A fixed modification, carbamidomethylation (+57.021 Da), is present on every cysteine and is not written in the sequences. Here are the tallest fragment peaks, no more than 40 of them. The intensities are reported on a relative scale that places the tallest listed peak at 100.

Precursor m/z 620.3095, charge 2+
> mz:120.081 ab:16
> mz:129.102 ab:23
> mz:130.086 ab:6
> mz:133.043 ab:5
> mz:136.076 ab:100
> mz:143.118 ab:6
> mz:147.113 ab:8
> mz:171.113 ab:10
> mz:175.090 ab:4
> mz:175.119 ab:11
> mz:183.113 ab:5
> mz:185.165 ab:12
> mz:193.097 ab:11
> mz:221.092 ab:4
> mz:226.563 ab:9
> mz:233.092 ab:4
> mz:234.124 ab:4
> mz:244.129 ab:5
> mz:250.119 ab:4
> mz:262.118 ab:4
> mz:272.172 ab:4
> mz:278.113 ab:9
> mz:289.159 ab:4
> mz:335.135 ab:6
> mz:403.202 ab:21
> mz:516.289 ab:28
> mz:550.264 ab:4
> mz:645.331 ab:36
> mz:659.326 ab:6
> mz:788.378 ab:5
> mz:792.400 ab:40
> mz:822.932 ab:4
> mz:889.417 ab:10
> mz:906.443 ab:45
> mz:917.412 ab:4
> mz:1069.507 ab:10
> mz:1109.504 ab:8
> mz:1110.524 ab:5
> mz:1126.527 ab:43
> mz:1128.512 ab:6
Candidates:
1) IGYNFEINNR (prob. 99%)
Chemical formula: C55H82N16O17 | Theoretical neutral mass: 1238.6044 Da | Matched intensity: 78% | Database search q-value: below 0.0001 | Species: Fervidobacterium pennivorans | Stretches of unproven order: none
Identified fragments: y1 = 175.119, y2 = 289.159, y3 = 403.202, y4 = 516.289, y5 = 645.331, y6 = 792.400, y7 = 906.443, y8 = 1069.507, y9 = 1126.527, b2 = 171.113, y7-NH3 = 889.417, y9-NH3 = 1109.504, a2 = 143.118, int(GY-CO) = 193.097, int(GY) = 221.092, int(NF-CO) = 234.124, int(YN-CO) = 250.119, int(NF) = 262.118, int(YN) = 278.113, int(GYN) = 335.135, immonium F = 120.081, immonium Y = 136.076

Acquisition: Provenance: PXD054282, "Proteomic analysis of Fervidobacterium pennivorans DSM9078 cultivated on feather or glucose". Biological source: Fervidobacterium pennivorans DSM 9078. Proteolytic enzyme: trypsin. MS instrument: Orbitrap Exploris 480.